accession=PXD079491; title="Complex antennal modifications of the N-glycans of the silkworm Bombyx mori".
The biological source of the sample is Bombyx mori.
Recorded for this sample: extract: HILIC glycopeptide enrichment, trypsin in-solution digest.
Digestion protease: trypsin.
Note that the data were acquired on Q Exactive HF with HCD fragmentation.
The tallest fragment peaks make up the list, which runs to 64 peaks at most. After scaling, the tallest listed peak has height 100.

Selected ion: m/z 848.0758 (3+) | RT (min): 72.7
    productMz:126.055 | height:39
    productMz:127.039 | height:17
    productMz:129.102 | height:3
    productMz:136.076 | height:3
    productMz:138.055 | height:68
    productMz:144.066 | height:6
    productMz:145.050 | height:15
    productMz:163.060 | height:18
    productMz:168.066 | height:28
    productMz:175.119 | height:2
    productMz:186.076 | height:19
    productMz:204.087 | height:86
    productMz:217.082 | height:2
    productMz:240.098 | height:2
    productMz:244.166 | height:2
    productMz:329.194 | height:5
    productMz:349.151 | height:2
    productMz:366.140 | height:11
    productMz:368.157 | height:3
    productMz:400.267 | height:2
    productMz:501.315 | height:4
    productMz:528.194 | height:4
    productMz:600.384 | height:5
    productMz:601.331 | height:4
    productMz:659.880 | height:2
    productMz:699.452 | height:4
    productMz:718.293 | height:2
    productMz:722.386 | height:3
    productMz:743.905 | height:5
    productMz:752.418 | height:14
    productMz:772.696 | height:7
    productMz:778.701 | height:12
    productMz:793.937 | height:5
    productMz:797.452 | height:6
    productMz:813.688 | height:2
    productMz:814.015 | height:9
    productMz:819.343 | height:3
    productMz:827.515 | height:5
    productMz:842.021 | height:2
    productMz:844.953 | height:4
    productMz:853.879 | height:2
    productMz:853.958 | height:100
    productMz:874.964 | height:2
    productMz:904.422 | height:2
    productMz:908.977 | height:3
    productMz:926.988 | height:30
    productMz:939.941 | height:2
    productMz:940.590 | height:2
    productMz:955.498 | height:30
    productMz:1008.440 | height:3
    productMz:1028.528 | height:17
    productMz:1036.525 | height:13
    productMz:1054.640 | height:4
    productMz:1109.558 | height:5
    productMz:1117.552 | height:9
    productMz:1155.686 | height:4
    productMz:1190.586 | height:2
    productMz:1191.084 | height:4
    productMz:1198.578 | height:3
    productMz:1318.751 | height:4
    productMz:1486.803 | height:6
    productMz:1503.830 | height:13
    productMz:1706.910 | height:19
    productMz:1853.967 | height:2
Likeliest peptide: AN(+1038.38)YTNLQVVTRPK - 90%
Share of listed intensity explained: 72%
Bonds covered: 10 of 12
Neutral mass: 2541.206 Da
Order not shown by the fragments: A1-N2, P12-K13
Ions assigned: y1-H2O = 129.102; imm(Y) = 136.076; HexNAc fragment oxonium = 138.055; HexNAc fragment oxonium = 144.066; HexNAc-2H2O oxonium = 168.066; HexNAc-H2O oxonium = 186.076; HexNAc oxonium = 204.087; y2 = 244.166; b3 = 349.151; HexHexNAc oxonium = 366.140; y3 = 400.267; y4 = 501.315; Hex2HexNAc oxonium = 528.194; y5 = 600.384; y11++ = 659.880; y6 = 699.452; Y0++ = 752.418; y7 = 827.515; Y1++ = 853.958; Y1+Fuc++ = 926.988; y8 = 940.590; Y2++ = 955.498; Y2+Fuc++ = 1028.528; Y3++ = 1036.525; y9 = 1054.640; Y4++ = 1117.552; y10 = 1155.686; Y5++ = 1198.578; y11 = 1318.751; Y0 = 1503.830; Y1 = 1706.910